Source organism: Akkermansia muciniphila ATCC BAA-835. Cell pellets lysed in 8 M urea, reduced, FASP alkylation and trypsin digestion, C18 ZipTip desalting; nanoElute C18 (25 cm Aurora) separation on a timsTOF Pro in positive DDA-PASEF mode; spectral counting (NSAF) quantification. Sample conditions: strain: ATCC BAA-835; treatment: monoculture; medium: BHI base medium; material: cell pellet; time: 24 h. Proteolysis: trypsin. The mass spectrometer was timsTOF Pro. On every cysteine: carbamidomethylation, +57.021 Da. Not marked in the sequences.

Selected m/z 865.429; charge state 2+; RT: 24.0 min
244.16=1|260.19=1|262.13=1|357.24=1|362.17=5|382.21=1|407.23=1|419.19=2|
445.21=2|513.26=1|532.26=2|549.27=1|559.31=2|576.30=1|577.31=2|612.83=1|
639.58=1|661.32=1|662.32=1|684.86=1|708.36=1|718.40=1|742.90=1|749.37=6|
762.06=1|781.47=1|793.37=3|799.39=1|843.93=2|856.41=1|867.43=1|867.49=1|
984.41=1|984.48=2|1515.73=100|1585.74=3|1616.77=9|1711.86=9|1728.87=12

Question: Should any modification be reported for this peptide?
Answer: No, none to report.

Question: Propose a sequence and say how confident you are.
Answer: ITPYTGIEFMTSELK [highly likely]

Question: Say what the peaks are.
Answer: y(2) at 260.19, internal TPY at 362.17, internal PYTG at 419.19, y(9)²⁺ at 549.27, y(5)-H2O at 559.31, b(5) at 576.30, y(5) at 577.31, y(6) at 708.36, y(13)-H2O²⁺ at 749.37, y(8) at 984.48, y(13) at 1515.73, y(14) at 1616.77

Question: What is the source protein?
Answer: Outer membrane autotransporter barrel domain protein (Amuc_0687, B2UPY9), residues 909 to 923.

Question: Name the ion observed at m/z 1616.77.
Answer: The ion y(14) gives the peak at m/z 1616.77; it corresponds to the last 14 residues (TPYTGIEFMTSELK), charge 1+.